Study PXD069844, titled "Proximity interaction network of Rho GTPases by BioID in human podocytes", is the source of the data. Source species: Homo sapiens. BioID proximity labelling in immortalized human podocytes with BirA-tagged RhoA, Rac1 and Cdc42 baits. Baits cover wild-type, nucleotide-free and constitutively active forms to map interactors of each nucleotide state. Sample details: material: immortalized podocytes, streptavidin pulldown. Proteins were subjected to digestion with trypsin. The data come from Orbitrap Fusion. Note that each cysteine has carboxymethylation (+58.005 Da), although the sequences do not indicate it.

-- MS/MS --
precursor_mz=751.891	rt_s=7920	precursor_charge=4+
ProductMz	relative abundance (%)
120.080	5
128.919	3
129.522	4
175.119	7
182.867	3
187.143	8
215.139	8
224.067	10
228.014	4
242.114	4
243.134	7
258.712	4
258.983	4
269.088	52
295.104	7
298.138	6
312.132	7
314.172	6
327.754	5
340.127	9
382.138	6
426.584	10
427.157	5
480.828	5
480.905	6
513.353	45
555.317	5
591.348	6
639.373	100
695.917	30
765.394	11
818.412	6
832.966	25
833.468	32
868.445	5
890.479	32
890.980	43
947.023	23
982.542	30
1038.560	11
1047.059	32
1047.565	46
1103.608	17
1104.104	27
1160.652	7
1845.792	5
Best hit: D[-18.0106]GNASGTTLLEALDCILPPTRPTDKPLR (doubtful, 35%); alternatively anything else (leaning, 65%)
Observed mass: 3003.535 Da
Annotated peaks:
639.373  y11 2+
269.088  b3
1047.565  y18 2+ 13C
513.353  y4
890.980  y15 2+ 13C
890.479  y15 2+
833.468  y14 2+ 13C
1047.059  y18 2+
982.542  y17 2+
695.917  y12 2+
1104.104  y19 2+ 13C
832.966  y14 2+
947.023  y16 2+
1103.608  y19 2+
1038.560  y18-NH3 2+
426.584  y11 3+
340.127  b4
215.139  int. TL
187.143  int. TL-CO
312.132  a4
243.134  int. LE
175.119  y1
314.172  int. LEA
427.157  b5